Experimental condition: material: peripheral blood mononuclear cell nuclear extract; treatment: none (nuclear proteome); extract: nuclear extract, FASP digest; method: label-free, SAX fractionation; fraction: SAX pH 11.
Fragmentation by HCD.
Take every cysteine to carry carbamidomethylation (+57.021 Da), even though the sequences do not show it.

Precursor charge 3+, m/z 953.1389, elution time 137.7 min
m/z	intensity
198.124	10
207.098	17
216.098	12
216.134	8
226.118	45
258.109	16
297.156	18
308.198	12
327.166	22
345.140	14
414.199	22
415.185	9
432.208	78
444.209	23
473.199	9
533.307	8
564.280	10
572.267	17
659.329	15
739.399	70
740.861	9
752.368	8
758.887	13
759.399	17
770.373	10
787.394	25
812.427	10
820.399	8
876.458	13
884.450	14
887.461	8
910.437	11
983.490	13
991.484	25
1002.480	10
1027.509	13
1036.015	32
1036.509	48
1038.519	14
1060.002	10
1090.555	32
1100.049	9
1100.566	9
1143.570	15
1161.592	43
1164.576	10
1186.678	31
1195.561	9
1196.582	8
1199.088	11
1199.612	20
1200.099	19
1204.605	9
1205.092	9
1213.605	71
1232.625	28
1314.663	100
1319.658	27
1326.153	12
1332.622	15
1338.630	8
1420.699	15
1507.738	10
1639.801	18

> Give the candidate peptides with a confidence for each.
#1 VSQEQSKPPGPSGASTSAAVDHPPLPQTS	99%

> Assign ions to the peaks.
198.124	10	internal PQ-CO
207.098	17	y2
216.098	12	internal SQ
216.134	8	internal SK
226.118	45	internal PQ
258.109	16	internal QE
297.156	18	b3-H2O
308.198	12	internal PPL
327.166	22	internal PQT
345.140	14	internal SQE
414.199	22	y4-H2O
415.185	9	y4-NH3
432.208	78	y4
444.209	23	b4
473.199	9	internal SQEQ
533.307	8	internal PPLPQ
564.280	10	?
572.267	17	b5
659.329	15	?
739.399	70	y7
740.861	9	?
752.368	8	?
758.887	13	?
759.399	17	a7
770.373	10	b7-NH3
787.394	25	b7
812.427	10	?
820.399	8	?
876.458	13	y8
884.450	14	b8
887.461	8	?
910.437	11	y19 2+
983.490	13	?
991.484	25	y9
1002.480	10	?
1027.509	13	?
1036.015	32	y22 2+
1036.509	48	y22 2+ 13C
1038.519	14	b10
1060.002	10	b22 2+
1090.555	32	y10
1100.049	9	y23 2+
1100.566	9	?
1143.570	15	y24 2+
1161.592	43	y11
1164.576	10	?
1186.678	31	?
1195.561	9	?
1196.582	8	?
1199.088	11	y25-NH3 2+
1199.612	20	?
1200.099	19	?
1204.605	9	b12-H2O
1205.092	9	b25-NH3 2+
1213.605	71	b25 2+
1232.625	28	y12
1314.663	100	?
1319.658	27	y13
1326.153	12	b27 2+
1332.622	15	?
1338.630	8	?
1420.699	15	y14
1507.738	10	y15
1639.801	18	?